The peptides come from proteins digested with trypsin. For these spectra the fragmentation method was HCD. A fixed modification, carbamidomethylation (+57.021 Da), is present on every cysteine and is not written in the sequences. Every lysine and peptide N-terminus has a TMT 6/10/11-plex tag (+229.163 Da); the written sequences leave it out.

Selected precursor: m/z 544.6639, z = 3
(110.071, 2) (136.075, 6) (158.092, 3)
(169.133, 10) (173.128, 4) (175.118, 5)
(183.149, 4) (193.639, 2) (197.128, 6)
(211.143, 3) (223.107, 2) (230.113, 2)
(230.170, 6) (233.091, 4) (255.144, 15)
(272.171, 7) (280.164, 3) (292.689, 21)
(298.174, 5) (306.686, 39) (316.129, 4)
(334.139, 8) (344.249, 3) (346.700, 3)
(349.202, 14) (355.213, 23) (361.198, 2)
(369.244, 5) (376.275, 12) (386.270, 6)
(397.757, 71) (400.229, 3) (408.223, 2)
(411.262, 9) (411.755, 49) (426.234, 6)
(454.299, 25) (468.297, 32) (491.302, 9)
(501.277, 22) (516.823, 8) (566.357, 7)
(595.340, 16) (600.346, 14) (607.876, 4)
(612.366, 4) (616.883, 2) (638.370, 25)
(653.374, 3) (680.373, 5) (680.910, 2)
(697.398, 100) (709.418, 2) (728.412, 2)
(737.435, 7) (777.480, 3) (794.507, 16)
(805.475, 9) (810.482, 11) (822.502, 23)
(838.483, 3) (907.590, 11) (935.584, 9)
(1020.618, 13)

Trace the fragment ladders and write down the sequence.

The neutral mass of the precursor (m/z 544.6639, 3+) is 1630.970 Da.

The y-ion series, read from the C-terminus, with a start of 19.018 (water plus a proton):
y1 175.118: +156.100 = R
y2 272.171: +97.053 = P
y3 400.229: +128.058 = Q
y4 501.277: +101.048 = T
y5 600.346: +99.069 = V
y6 697.398: +97.052 = P
y7 810.482: +113.084 = L/I
y9 1020.618: +210.136 = possibly L/I + P (order not shown)
Beyond the last y ion, up to the whole peptide (MH+): 611.36 = an unassigned stretch

Start at 1.007 (a proton) and follow the b series from the N-terminus:
b1 386.270: +385.263 = R with the terminal +229.16
b3 612.366: +226.096 = possibly E + P (order not shown)
b4 709.418: +97.052 = P
b5 822.502: +113.084 = L/I
b6 935.584: +113.082 = L/I

Putting the steps together: R[gap 226.096]PLLPVTQPR. This is not a full sequence. Each L may be isoleucine.

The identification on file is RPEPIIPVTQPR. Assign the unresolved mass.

The gap of 226.096 is PE, calculated 226.095.
The peptide's calculated mass is 1630.972 Da.

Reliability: near certain
What each peak is: 158.09 y1-NH3 | 169.13 internal-PV-CO | 175.12 y1 | 183.15 internal-PI-CO | 193.64 b1 2+ | 197.13 internal-PV | 211.14 internal-PI | 230.11 internal-TQ | 230.17 tag ion | 255.14 y2-NH3 | 272.17 y2 | 298.17 b3-NH3 2+ | 306.69 b3 2+ | 346.70 b4-NH3 2+ | 349.20 y6 2+ | 355.21 b4 2+ | 386.27 b1 | 400.23 y3 | 411.26 internal-IPVT | 411.76 b5 2+ | 426.23 internal-PVTQ | 468.30 b6 2+ | 501.28 y4 | 516.82 b7 2+ | 566.36 b8 2+ | 595.34 b3-NH3 | 600.35 y5 | 607.88 b9-H2O 2+ | 612.37 b3 | 616.88 b9 2+ | 680.37 y6-NH3 | 680.91 b10 2+ | 697.40 y6 | 709.42 b4 | 794.51 a5 | 805.48 b5-NH3 | 810.48 y7 | 822.50 b5 | 907.59 a6 | 935.58 b6 | 1020.62 y9